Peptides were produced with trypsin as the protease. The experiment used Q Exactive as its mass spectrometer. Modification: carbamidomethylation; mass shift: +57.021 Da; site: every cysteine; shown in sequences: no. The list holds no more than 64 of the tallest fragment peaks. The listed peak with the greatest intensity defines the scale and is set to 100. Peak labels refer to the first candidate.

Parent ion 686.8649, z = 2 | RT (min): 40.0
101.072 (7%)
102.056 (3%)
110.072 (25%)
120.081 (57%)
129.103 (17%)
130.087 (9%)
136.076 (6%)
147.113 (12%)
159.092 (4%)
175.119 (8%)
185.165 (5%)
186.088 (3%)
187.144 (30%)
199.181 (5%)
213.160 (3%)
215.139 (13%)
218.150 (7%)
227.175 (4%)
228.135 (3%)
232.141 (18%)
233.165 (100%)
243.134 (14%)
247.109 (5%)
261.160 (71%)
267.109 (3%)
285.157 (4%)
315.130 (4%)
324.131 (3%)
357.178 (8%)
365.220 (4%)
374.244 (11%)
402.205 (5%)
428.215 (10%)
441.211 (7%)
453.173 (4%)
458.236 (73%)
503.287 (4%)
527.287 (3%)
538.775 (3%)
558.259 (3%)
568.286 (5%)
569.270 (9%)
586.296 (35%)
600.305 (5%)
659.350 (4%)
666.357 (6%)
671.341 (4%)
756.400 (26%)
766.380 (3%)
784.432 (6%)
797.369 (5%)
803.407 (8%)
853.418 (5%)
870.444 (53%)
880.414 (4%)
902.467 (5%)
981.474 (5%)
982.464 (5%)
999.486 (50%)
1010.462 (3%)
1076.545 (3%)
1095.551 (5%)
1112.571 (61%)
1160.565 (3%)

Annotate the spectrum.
{"Q immonium": 101.072, "E immonium": 102.056, "F immonium": 120.081, "y1": 175.119, "NA internal": 186.088, "IL-CO internal": 199.181, "LE-CO internal": 215.139, "IL internal": 227.175, "VQ internal": 228.135, "y2": 232.141, "a2": 233.165, "LE internal": 243.134, "b2": 261.160, "NAV internal": 285.157, "ENA internal": 315.130, "LEN internal": 357.178, "b3": 374.244, "LENA internal": 428.215, "y4-NH3": 441.211, "y4": 458.236, "b4": 503.287, "y5-H2O": 568.286, "y5-NH3": 569.270, "y5": 586.296, "b5-NH3": 600.305, "b6-NH3": 671.341, "y7": 756.400, "y8-NH3": 853.418, "y8": 870.444, "y9-H2O": 981.474, "y9-NH3": 982.464, "y9": 999.486, "y10-NH3": 1095.551, "y10": 1112.571}

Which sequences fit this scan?
FILENAVQPEGR
Match probability: 99%
Could also be: none close

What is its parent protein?
Arc family DNA-binding protein (GPY51_13795, A0A6L9JKY2), residues 34 to 45.

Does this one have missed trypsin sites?
None were missed.

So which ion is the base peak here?
You are looking at a2 at m/z 233.165, which corresponds to the first 2 residues (FI), charge 1+, minus CO.